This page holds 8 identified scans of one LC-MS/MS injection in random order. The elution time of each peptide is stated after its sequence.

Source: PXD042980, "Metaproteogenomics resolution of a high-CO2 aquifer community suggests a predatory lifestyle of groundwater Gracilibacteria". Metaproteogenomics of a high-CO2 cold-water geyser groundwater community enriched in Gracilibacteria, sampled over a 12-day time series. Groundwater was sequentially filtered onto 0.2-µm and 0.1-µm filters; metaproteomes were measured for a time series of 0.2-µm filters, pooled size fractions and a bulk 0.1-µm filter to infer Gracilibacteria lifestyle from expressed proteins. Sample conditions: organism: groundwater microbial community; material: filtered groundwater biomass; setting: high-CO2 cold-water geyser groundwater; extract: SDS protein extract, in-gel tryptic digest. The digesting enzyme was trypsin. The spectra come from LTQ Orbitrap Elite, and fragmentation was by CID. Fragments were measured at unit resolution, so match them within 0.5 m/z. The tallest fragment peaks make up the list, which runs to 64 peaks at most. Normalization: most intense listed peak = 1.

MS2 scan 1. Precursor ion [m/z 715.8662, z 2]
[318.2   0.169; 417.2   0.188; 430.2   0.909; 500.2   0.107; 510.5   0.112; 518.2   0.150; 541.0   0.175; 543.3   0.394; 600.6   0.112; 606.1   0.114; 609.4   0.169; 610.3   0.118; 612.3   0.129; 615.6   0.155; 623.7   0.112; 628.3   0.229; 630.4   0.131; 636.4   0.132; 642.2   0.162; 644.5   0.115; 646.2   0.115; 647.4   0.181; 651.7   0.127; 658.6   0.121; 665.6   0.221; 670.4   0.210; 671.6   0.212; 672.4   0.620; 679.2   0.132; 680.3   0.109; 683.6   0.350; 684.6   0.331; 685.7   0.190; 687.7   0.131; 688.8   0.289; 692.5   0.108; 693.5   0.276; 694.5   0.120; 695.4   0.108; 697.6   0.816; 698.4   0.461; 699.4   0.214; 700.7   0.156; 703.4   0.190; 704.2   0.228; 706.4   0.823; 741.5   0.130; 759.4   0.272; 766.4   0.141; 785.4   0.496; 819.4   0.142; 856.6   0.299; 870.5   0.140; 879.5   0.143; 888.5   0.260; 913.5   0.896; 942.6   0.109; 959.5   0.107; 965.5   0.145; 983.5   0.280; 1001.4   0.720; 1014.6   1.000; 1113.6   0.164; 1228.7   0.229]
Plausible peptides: {"TTDVTGAIELPEGK": 0.90}
Fragment matches: 430.2 [y4+]; 543.3 [y5+]; 672.4 [y6+]; 785.4 [y7+]; 856.6 [y8+]; 913.5 [y9+]; 1014.6 [y10+]; 1113.6 [y11+]; 1228.7 [y12+]; 665.6 [y13++]; 318.2 [b3+]; 417.2 [b4+]; 518.2 [b5+]; 646.2 [b7+]; 759.4 [b8+]; 888.5 [b9+]; 1001.4 [b10+]; 500.2 [b5-H2O+]; 628.3 [b7-H2O+]; 741.5 [b8-H2O+]; 983.5 [b10-H2O+]; 706.4 [parent-H2O++]
RT (min): 50.2

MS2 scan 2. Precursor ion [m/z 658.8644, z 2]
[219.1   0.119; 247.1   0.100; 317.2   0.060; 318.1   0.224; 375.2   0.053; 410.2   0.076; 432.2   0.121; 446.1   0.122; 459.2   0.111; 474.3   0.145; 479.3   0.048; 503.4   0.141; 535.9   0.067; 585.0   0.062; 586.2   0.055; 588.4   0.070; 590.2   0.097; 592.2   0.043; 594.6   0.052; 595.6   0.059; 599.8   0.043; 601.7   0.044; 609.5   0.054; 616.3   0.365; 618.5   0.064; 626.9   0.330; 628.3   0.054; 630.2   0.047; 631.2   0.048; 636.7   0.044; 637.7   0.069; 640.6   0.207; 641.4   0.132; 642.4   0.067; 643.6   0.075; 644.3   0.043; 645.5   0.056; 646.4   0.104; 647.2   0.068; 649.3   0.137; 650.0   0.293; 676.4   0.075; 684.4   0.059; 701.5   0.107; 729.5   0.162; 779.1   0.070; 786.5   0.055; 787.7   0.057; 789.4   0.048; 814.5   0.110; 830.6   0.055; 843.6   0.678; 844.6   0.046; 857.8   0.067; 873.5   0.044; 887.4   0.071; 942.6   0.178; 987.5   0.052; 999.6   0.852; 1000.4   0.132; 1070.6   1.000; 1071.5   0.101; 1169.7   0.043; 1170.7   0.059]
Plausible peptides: {"M[Oxidation]VAGVNILADAVK": 0.99}
Fragment matches: 317.2 [y3+]; 432.2 [y4+]; 503.4 [y5+]; 616.3 [y6+]; 729.5 [y7+]; 843.6 [y8+]; 942.6 [y9+]; 999.6 [y10+]; 1070.6 [y11+]; 535.9 [y11++]; 1169.7 [y12+]; 247.1 [b2+]; 318.1 [b3+]; 375.2 [b4+]; 474.3 [b5+]; 588.4 [b6+]; 701.5 [b7+]; 814.5 [b8+]; 1170.7 [b12+]; 684.4 [b7-NH3+]; 219.1 [a2+]; 786.5 [a8+]; 650.0 [parent-H2O++]; 844.6 [y8+ iso1]
RT (min): 59.5

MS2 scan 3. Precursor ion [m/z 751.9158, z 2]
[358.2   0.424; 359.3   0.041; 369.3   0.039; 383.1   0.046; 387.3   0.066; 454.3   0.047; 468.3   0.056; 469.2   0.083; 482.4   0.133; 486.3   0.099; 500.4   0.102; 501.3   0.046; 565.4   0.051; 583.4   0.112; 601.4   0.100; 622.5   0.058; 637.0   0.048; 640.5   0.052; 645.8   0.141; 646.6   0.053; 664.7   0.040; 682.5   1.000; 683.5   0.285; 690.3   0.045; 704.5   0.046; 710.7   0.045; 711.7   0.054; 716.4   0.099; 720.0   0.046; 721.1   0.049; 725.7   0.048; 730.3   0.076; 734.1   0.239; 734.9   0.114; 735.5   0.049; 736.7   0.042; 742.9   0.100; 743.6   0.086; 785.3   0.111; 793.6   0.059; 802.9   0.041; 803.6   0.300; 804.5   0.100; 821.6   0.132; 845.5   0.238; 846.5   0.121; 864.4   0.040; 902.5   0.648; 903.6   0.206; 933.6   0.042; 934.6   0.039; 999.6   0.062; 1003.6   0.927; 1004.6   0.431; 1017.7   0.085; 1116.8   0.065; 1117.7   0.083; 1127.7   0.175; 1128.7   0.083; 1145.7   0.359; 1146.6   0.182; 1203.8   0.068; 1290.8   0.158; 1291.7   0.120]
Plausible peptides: {"LVSSITGYPVQPNK": 0.99}
Fragment matches: 358.2 [y3+]; 486.3 [y4+]; 682.5 [y6+]; 845.5 [y7+]; 902.5 [y8+]; 1003.6 [y9+]; 1116.8 [y10+]; 1203.8 [y11+]; 1290.8 [y12+]; 645.8 [y12++]; 387.3 [b4+]; 500.4 [b5+]; 601.4 [b6+]; 821.6 [b8+]; 1017.7 [b10+]; 1145.7 [b11+]; 468.3 [y4-H2O+]; 469.2 [y4-NH3+]; 369.3 [b4-H2O+]; 482.4 [b5-H2O+]; 583.4 [b6-H2O+]; 640.5 [b7-H2O+]; 999.6 [b10-H2O+]; 1127.7 [b11-H2O+]; 1117.7 [a11+]; 742.9 [parent-H2O++]; 501.3 [b5+ iso1]; 683.5 [y6+ iso1]; 846.5 [y7+ iso1]; 903.6 [y8+ iso1]; 1004.6 [y9+ iso1]; 1146.6 [b11+ iso1]; 1291.7 [y12+ iso1]
RT (min): 45.0

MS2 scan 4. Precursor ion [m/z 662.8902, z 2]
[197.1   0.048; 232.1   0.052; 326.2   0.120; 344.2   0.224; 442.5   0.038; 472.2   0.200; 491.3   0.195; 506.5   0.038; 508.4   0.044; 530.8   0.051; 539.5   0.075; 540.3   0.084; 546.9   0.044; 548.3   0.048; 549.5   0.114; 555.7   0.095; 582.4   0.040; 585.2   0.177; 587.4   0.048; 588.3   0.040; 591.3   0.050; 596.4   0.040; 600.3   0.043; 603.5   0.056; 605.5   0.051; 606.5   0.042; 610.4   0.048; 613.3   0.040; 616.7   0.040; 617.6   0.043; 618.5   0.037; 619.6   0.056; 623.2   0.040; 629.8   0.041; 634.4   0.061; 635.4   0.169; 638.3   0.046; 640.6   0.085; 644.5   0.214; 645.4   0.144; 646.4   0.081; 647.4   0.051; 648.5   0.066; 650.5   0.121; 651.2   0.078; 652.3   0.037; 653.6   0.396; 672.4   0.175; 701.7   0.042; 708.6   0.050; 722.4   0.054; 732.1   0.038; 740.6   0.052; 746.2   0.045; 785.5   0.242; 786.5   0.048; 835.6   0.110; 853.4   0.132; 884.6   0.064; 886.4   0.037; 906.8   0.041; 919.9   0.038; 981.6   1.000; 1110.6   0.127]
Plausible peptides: {"LTEPVLSLKPLD": 0.99}
Fragment matches: 472.2 [y4+]; 585.2 [y5+]; 672.4 [y6+]; 785.5 [y7+]; 884.6 [y8+]; 981.6 [y9+]; 1110.6 [y10+]; 555.7 [y10++]; 540.3 [b5+]; 740.6 [b7+]; 853.4 [b8+]; 197.1 [b2-H2O+]; 635.4 [b6-H2O+]; 722.4 [b7-H2O+]; 835.6 [b8-H2O+]; 326.2 [b3-H2O+ or y3-H2O+]; 344.2 [y3+ or b3+]; 491.3 [y9++ or b9++]; 653.6 [parent-H2O++]; 786.5 [y7+ iso1]
RT (min): 66.2

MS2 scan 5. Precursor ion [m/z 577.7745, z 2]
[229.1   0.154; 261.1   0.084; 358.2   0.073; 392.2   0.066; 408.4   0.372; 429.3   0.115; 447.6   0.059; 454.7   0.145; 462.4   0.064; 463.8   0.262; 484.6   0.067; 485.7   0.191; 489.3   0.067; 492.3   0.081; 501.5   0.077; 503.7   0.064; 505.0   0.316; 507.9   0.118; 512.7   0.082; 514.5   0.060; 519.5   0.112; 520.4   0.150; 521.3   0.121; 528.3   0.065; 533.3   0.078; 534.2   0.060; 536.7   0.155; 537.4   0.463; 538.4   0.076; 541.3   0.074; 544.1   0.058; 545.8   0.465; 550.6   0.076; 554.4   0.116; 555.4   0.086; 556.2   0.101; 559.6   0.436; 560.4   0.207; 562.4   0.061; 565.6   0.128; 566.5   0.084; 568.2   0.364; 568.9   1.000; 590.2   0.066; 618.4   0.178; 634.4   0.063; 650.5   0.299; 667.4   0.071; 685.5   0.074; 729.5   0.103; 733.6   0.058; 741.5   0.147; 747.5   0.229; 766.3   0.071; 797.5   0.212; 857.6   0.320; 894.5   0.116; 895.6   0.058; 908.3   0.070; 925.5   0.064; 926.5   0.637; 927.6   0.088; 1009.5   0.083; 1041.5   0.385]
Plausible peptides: {"IDEM[Oxidation]IEFNK": 0.99}
Fragment matches: 408.4 [y3+]; 537.4 [y4+]; 650.5 [y5+]; 797.5 [y6+]; 926.5 [y7+]; 463.8 [y7++]; 1041.5 [y8+]; 229.1 [b2+]; 358.2 [b3+]; 618.4 [b5+]; 747.5 [b6+]; 894.5 [b7+]; 729.5 [b6-H2O+]; 568.9 [parent-H2O++]; 538.4 [y4+ iso1]; 895.6 [b7+ iso1]; 927.6 [y7+ iso1]
RT (min): 40.2

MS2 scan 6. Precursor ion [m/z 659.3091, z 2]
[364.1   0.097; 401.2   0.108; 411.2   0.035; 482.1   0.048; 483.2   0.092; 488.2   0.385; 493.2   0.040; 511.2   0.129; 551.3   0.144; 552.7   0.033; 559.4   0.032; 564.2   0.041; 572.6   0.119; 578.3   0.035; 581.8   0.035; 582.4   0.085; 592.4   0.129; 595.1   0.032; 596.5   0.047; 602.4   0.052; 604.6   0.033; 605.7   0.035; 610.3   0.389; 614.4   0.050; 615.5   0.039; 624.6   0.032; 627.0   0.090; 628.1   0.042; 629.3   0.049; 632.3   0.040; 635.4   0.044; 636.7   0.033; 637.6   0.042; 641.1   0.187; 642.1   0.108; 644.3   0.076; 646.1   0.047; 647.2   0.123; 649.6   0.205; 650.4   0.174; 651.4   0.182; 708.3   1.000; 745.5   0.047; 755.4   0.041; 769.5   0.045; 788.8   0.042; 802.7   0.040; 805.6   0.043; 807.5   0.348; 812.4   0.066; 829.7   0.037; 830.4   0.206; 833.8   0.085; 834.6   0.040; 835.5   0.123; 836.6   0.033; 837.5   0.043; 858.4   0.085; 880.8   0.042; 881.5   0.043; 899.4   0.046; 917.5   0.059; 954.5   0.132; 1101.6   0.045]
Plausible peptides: {"TDFFVGYSPER": 0.99}
Fragment matches: 401.2 [y3+]; 488.2 [y4+]; 651.4 [y5+]; 708.3 [y6+]; 807.5 [y7+]; 954.5 [y8+]; 1101.6 [y9+]; 551.3 [y9++]; 364.1 [b3+]; 511.2 [b4+]; 610.3 [b5+]; 830.4 [b7+]; 917.5 [b8+]; 493.2 [b4-H2O+]; 812.4 [b7-H2O+]; 899.4 [b8-H2O+]; 483.2 [a4+]; 650.4 [parent-H2O++]
RT (min): 56.8

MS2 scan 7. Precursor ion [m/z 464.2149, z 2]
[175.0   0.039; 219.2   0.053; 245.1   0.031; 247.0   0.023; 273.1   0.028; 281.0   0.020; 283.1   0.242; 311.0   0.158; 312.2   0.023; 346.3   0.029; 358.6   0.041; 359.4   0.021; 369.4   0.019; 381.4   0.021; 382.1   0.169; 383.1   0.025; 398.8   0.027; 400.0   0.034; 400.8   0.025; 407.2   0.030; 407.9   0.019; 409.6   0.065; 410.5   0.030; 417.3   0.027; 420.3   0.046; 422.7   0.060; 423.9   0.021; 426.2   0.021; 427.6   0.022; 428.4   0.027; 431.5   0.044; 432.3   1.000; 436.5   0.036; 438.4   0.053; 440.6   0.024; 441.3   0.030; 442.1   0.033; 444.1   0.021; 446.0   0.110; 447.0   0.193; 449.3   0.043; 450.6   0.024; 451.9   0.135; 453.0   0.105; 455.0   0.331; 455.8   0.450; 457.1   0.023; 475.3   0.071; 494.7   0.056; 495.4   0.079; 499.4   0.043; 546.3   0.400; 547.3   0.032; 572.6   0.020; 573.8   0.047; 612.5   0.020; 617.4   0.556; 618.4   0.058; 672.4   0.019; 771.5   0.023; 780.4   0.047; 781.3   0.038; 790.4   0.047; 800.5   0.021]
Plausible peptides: {"M[Oxidation]YAAEQAK": 0.99}
Fragment matches: 346.3 [y3+]; 475.3 [y4+]; 546.3 [y5+]; 617.4 [y6+]; 780.4 [y7+]; 311.0 [b2+]; 382.1 [b3+]; 283.1 [a2+]; 455.0 [parent-H2O++]; 383.1 [b3+ iso1]; 547.3 [y5+ iso1]; 618.4 [y6+ iso1]
RT (min): 11.1

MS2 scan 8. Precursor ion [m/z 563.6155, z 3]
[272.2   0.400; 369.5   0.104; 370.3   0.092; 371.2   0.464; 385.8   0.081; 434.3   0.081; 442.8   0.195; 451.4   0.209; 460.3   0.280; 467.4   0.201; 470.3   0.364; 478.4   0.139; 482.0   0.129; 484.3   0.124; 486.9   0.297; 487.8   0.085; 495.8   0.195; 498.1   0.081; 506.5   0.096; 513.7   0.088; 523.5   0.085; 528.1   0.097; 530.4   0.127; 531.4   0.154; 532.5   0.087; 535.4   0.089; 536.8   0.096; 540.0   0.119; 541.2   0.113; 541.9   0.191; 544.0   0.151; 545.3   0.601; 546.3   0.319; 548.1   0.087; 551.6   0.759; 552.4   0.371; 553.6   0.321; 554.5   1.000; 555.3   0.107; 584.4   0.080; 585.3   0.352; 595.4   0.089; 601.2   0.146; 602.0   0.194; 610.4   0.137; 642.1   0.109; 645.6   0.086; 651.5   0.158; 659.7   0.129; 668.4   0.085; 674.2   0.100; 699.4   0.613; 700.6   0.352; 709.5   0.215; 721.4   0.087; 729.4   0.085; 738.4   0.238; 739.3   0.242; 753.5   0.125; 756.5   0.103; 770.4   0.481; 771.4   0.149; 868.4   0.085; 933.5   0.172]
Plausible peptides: {"QKNEGQAYANDVVPR": 0.99}
Fragment matches: 272.2 [y2+]; 470.3 [y4+]; 585.3 [y5+]; 699.4 [y6+]; 770.4 [y7+]; 385.8 [y7++]; 933.5 [y8+]; 467.4 [y8++]; 595.4 [y11++]; 460.3 [b8++]; 495.8 [b9++]; 610.4 [b11++]; 709.5 [b13++]; 738.4 [b7-H2O+]; 371.2 [y3+ or b3+]; 700.6 [y6+ iso1]; 771.4 [y7+ iso1]
RT (min): 28.6